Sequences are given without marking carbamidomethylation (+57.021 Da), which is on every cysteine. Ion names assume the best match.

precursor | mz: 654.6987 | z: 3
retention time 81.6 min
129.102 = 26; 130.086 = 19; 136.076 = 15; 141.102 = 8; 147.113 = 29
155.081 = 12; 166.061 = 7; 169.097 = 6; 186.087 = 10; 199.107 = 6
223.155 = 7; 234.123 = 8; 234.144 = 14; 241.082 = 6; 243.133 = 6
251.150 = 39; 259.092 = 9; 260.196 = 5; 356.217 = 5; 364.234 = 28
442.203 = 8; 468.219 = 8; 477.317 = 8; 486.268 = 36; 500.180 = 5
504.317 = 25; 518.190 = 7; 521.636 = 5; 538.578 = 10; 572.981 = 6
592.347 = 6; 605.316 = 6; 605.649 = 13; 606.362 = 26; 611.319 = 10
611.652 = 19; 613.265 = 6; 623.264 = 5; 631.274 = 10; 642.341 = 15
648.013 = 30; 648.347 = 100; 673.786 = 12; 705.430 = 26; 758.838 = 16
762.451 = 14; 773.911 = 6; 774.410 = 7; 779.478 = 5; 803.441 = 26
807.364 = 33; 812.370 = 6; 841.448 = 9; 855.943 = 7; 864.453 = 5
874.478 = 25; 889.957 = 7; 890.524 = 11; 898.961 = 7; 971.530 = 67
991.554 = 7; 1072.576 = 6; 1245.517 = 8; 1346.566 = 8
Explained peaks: {"y1 +K": 147.113, "y2 +L": 260.196, "y4 +PF": 504.317, "y7 +GNQ": 803.441, "y8 +A": 874.478, "y9 +P": 971.530, "y9 2+": 486.268, "y10 +T": 1072.576, "b2 +LH": 251.150, "b3 +I": 364.234, "b4 +I": 477.317, "b5 +E": 606.362, "b6 +V": 705.430, "b7 +G": 762.451, "b9 +QT": 991.554, "y1-H2O": 129.102, "y1-NH3": 130.086, "a2": 223.155, "int. PA-CO": 141.102, "int. PA": 169.097, "int. GQ": 186.087, "int. TP": 199.107, "int. IE": 243.133, "int. IIE": 356.217, "int. PAGNQ": 468.219}
First choice: LHIIEVGQTPAGNQPFLK
Probability correct: 0.99
Molecular formula: C90H144N24O25 | Cleavages seen: 13 of 17 | Source protein: Clathrin heavy chain (LOC113493842, A0A7E5VH70) | Order not shown by the fragments: L1-H2, G12-Q14, P15-F16

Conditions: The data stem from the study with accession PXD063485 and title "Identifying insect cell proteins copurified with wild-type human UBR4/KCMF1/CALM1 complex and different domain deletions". Sample from Trichoplusia ni. Sample details: strain: High Five cells; material: purified recombinant human UBR4/KCMF1/CALM1 complex with copurified insect proteins; extract: HisTrap affinity and size-exclusion purification. Enzymatic digestion was performed using trypsin. Mass spectrometer: Orbitrap Exploris 480. Fragmentation method: HCD.